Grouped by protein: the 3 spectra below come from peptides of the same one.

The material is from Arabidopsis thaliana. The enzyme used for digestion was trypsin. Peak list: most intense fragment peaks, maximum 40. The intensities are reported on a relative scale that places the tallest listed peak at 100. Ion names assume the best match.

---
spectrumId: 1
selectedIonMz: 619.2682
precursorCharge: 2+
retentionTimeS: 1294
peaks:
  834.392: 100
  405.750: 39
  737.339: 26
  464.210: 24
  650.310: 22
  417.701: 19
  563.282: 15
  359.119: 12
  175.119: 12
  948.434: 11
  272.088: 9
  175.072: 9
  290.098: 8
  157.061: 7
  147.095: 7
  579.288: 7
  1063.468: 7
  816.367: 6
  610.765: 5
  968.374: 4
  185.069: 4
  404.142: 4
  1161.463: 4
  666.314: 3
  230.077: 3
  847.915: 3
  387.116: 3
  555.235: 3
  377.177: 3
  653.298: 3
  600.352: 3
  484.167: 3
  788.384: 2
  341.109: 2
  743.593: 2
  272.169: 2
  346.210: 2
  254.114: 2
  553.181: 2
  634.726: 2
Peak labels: b2-H2O at 157.06, b2 at 175.07, y1 at 175.12, internal-DN at 230.08, b3-H2O at 272.09, b3 at 290.10, y3 at 377.18, b4-NH3 at 387.12, b4 at 404.14, y8++ at 417.70, y4 at 464.21, b5-NH3 at 484.17, y5 at 563.28, precursor-NH3++ at 610.77, y6 at 650.31, y7 at 737.34, y8 at 834.39, y9 at 948.43, y10 at 1063.47
Possible peptides:
#1 SSDNPSSVSSDR, probability 99%

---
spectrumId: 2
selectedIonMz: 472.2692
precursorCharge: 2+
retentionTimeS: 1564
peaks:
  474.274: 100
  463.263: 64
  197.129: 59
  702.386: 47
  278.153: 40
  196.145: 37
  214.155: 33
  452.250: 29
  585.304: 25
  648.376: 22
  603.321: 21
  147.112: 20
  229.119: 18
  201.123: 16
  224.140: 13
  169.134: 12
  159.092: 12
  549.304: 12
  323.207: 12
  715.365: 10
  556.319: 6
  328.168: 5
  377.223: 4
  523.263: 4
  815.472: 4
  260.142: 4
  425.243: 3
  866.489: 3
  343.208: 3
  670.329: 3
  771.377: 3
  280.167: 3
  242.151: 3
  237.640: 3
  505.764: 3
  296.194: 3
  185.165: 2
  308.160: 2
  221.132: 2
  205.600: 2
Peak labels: y1 at 147.11, internal-PV-CO at 169.13, internal-PV at 197.13, internal-VE-CO at 201.12, a2 at 214.16, b2-H2O at 224.14, internal-VE at 229.12, y4++ at 237.64, b2 at 242.15, y2-H2O at 260.14, y2 at 278.15, b3-H2O at 323.21, internal-PVM at 328.17, y3 at 377.22, internal-VEPV at 425.24, b4-H2O at 452.25, precursor-H2O++ at 463.26, y4 at 474.27, b5-H2O at 549.30, y5-H2O at 585.30, y5 at 603.32, b6-H2O at 648.38, y6 at 702.39, y7 at 815.47
Possible peptides:
#1 QIVEPVMK, probability 99%

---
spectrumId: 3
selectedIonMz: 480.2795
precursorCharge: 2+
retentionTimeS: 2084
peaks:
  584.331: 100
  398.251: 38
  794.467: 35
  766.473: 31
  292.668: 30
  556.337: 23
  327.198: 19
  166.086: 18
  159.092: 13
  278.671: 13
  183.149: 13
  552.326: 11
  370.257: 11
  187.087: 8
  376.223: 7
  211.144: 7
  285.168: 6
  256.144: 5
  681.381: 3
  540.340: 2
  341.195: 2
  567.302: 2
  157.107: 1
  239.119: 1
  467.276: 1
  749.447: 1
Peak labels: imm W at 159.09, y1 at 166.09, internal-PL-CO at 183.15, internal-PL at 211.14, b2 at 285.17, b4++ at 292.67, b5++ at 341.20, a3 at 370.26, y3 at 376.22, b3 at 398.25, a4 at 556.34, b4-NH3 at 567.30, b4 at 584.33, b5 at 681.38, a6 at 766.47, b6 at 794.47
Possible peptides:
#1 RQIWPLF, probability 95%

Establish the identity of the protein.
Probable alpha,alpha-trehalose-phosphate synthase [UDP-forming] 7 (TPS7, Q9LMI0).

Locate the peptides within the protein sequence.
SSDNPSSVSSDR (49-60), RQIWPLF (150-156), QIVEPVMK (677-684).

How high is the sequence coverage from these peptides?
3% (27 of 851 residues).